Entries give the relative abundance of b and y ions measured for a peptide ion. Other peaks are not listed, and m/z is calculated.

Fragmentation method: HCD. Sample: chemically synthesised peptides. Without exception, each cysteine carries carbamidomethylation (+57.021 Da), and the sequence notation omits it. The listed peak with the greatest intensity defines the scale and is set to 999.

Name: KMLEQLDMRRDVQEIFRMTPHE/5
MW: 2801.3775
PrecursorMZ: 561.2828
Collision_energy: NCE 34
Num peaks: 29
148.060 999 y1
260.143 81 b2
285.119 237 y2
373.227 54 b3
382.172 235 y3
385.684 11 y6++
459.219 22 y7++
472.908 79 b11+++
502.269 53 b4
515.761 154 y8++
548.617 50 b13+++
553.275 35 y13+++
580.282 73 y9++
591.631 71 b14+++
605.309 35 y14+++
629.326 56 b15+++
630.328 88 b5
644.311 80 y10++
648.989 230 y15+++
678.348 29 b16+++
687.332 44 y16+++
693.845 79 y11++
751.359 36 y12++
758.392 30 b12++
767.712 76 y18+++
807.745 35 b19+++
810.727 103 y19+++
848.421 81 y20+++
858.439 143 b7

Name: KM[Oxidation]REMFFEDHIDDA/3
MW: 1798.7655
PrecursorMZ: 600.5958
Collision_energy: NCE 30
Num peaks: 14
205.082 419 y2
320.109 123 y3
420.199 121 b6++
433.193 98 y4
493.733 128 b7++
615.768 669 b9++
620.253 247 y10++
684.297 999 b10++
685.279 248 y6
740.839 179 b11++
798.353 194 b12++
836.343 421 y13++
855.866 158 b13++
1230.528 157 b9

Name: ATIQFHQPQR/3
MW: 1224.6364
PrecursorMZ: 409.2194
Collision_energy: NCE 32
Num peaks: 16
173.092 199 b2
175.119 266 y1
200.619 10 y3++
303.178 41 y2
333.178 327 y5++
400.230 999 y3
406.712 179 y6++
462.240 480 b8++
470.741 97 y7++
526.270 27 b9++
527.283 149 y8++
528.289 540 y4
577.807 38 y9++
665.348 555 y5
812.416 480 y6
940.475 172 y7

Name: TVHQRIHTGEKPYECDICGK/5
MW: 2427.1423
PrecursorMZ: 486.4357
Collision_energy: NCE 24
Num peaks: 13
147.113 94 y1
201.123 103 b2
204.134 114 y2
325.182 48 b8+++
364.165 792 y3
376.657 45 y6++
466.241 83 b4
477.249 239 y4
559.622 97 b14+++
592.276 117 y5
612.965 87 b15+++
651.307 999 b16+++
752.307 68 y6

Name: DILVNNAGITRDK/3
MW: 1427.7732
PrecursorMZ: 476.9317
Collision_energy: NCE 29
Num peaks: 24
147.113 32 y1
229.118 364 b2
260.148 1 y4++
262.140 15 y2
316.690 3 y5++
342.202 73 b3
345.201 13 y6++
380.719 16 y7++
418.241 15 y3
437.741 53 y8++
494.762 414 y9++
519.289 71 y4
544.296 494 y10++
555.314 3 b5
584.328 5 b11++
600.838 999 y11++
632.373 23 y5
657.380 5 y12++
669.357 4 b6
689.394 160 y6
760.431 61 y7
874.474 47 y8
988.517 79 y9
1087.585 4 y10

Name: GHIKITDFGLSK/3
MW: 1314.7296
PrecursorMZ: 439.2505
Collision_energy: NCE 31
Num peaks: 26
147.113 378 y1
195.088 999 b2
234.145 509 y2
275.179 79 b5++
276.163 60 y5++
308.172 412 b3
325.703 90 b6++
347.229 120 y3
383.216 193 b7++
384.200 29 y7++
404.250 579 y4
436.267 189 b4
456.751 47 b8++
485.261 117 b9++
504.790 196 y9++
541.803 37 b10++
549.351 112 b5
551.319 518 y5
561.332 123 y10++
585.319 26 b11++
650.398 42 b6
666.346 383 y6
765.425 87 b7
767.393 306 y7
880.477 225 y8
969.515 137 b9

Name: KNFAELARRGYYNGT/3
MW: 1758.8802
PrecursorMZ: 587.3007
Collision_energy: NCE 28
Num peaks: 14
120.066 47 y1
177.087 14 y2
243.145 21 b2
390.214 8 b3
543.812 5 b9++
585.804 67 y10++
590.293 14 b5
650.326 25 y11++
685.844 110 y12++
735.386 9 b12++
759.378 382 y13++
792.408 21 b13++
816.400 999 y14++
820.918 27 b14++

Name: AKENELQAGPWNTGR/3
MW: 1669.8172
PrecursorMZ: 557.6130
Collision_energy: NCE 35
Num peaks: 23
175.119 87 y1
200.139 95 b2
232.140 106 y2
286.637 22 b5++
329.182 161 b3
333.188 208 y3
343.179 45 b6++
365.685 668 y6++
394.196 88 y7++
407.209 50 b7++
442.727 18 b8++
443.225 63 b4
447.231 867 y4
572.267 339 b5
633.310 865 y5
685.352 275 b6
730.363 999 y6
787.385 798 y7
813.410 168 b7
858.422 672 y8
884.447 42 b8
941.469 73 b9
986.480 103 y9

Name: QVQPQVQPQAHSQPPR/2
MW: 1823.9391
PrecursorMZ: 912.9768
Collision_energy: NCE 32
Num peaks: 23
175.119 50 y1
228.134 293 b2
272.172 31 y2
356.193 251 b3
369.224 401 y3
453.246 298 b4
497.283 76 y4
509.265 51 y9++
581.304 31 b5
584.315 161 y5
622.828 51 y11++
680.373 38 b6
721.374 121 y6
735.384 430 y13++
792.411 58 y7
808.431 38 b7
905.484 67 b8
920.470 29 y8
1017.522 999 y9
1145.581 358 y10
1244.649 195 y11
1372.708 54 y12
1469.761 749 y13